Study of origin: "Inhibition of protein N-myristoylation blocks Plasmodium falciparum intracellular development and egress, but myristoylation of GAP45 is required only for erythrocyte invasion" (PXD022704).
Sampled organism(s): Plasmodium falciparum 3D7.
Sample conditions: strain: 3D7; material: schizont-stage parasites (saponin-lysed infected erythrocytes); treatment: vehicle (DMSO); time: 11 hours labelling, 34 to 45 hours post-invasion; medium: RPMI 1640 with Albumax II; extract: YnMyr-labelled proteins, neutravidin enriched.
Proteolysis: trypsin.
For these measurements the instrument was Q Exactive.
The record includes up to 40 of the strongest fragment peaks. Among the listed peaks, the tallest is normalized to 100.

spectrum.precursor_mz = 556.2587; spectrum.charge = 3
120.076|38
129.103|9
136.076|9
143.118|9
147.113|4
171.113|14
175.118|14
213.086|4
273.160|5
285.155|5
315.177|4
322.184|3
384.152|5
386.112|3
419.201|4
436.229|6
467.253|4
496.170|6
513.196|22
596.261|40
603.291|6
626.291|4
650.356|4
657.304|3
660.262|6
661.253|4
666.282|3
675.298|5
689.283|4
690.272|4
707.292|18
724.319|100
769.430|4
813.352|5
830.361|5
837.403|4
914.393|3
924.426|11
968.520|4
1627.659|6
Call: VAFPDGNEIQC[Carbamidomethyl]NFR, firm
Calculated monoisotopic mass: 1665.7569 Da | Precursor error: -1.6 ppm | Bonds covered: 8 of 13 | Source protein: Inner membrane complex sub-compartment protein 3 (PF3D7_1460600, Q8IKM6) | Location: 50-63 | Species: Plasmodium falciparum | Neutral mass: 1665.754 Da | Residues whose order the peaks leave open: V1-A2, P4-E8
Annotated peaks: a_2 (143.118), b_2 (171.113), y_1 (175.118), internal PD (213.086), y_2 (322.184), internal PDGN (384.152), y_6++ (419.201), y_3 (436.229), internal PDGNE (513.196), y_4 (596.261), y_11++ (675.298), y_5-NH3 (707.292), y_5 (724.319), b_8 (830.361), y_6 (837.403)